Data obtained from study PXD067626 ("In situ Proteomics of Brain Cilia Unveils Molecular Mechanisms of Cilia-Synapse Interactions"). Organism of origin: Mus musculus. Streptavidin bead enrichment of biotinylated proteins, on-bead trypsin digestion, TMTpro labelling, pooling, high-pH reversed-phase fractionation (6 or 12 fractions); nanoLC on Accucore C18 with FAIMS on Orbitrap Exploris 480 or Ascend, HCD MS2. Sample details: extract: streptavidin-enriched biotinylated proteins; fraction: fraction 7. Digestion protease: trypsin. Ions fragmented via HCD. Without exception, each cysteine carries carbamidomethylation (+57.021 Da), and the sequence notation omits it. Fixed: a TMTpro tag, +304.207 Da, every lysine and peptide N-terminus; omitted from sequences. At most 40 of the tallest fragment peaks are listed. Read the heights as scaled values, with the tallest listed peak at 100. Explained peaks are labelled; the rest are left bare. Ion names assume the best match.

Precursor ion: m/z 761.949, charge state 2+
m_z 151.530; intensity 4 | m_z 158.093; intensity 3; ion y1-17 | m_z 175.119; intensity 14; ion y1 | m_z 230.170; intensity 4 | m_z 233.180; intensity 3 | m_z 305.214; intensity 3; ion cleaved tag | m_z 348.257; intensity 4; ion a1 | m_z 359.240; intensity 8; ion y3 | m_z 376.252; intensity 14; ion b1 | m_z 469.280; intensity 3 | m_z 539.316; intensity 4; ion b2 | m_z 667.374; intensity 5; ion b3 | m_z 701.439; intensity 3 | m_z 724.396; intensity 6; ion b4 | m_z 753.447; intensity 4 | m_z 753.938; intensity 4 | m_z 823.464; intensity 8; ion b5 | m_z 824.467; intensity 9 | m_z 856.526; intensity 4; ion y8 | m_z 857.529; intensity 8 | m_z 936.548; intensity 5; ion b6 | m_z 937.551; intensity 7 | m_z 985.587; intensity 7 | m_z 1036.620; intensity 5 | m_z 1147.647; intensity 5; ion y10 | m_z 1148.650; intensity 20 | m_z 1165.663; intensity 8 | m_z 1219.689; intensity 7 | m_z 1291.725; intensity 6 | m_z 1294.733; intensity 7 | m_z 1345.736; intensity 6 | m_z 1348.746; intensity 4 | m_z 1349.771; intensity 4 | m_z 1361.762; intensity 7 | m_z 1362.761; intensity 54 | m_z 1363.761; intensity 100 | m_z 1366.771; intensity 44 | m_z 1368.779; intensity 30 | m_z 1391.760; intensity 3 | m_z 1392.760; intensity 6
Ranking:
- AYQGVLVELAR: 0.99
Mods: only the fixed ones
Chemical formula: C63[13C]7H116N16[15N]2O19
Monoisotopic mass: 1521.8840 Da
Share of listed intensity explained: 18%
Bonds covered: 8 of 10
Protein match: Neurochondrin (Ncdn, Q9Z0E0)
Location: 686-696
Protein's organism: Mus musculus
Neutral mass: 1521.883 Da
Specificity: one end was not made by the enzyme